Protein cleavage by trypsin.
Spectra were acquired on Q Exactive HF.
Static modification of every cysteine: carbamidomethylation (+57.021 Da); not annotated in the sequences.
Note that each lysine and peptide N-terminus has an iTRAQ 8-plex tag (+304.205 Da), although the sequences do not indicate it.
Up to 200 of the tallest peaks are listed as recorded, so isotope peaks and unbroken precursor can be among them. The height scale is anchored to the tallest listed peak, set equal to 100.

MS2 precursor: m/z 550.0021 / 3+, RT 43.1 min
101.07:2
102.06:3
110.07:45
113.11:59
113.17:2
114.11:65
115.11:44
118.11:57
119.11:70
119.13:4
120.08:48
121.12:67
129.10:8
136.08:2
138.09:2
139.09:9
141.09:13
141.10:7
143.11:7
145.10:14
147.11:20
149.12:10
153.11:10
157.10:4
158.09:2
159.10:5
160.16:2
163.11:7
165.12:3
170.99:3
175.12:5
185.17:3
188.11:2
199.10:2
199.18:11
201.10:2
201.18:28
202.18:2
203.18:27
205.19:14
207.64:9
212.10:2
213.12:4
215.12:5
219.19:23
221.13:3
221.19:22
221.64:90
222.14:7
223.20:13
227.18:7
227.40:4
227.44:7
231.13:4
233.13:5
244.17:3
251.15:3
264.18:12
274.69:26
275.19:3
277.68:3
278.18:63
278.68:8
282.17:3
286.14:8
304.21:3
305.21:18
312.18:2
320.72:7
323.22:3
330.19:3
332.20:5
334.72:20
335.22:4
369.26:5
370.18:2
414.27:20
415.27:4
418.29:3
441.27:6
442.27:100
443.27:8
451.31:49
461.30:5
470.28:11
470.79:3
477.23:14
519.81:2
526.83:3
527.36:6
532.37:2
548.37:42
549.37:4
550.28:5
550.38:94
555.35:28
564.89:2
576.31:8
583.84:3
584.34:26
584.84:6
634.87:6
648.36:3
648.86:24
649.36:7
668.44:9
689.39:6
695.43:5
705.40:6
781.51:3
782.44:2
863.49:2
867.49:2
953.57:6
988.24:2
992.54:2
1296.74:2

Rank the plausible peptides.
{"HLLLGDFPK": "99%"}

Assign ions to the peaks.
442.27 (b1), 221.64 (b1^2), 119.11 (reporter ion), 121.12 (reporter ion), 114.11 (reporter ion), 278.18 (b2^2), 113.11 (reporter ion), 118.11 (reporter ion), 451.31 (y1), 110.07 (imm H), 115.11 (reporter ion), 548.37 (y2), 555.35 (b2), 274.69 (y2^2), 334.72 (b3^2), 414.27 (a1), 305.21 (cleaved tag), 199.18 (int(LL-CO)), 668.44 (b3), 443.27 (b1 M+1), 278.68 (b2^2 M+1), 222.14 (b1^2 M+1), 227.18 (int(LL)), 527.36 (a2), 953.57 (b6), 695.43 (y3), 335.22 (b3^2 M+1), 549.37 (y2 M+1), 415.27 (a1 M+1), 781.51 (b4), 275.19 (y2^2 M+1), 867.49 (y5)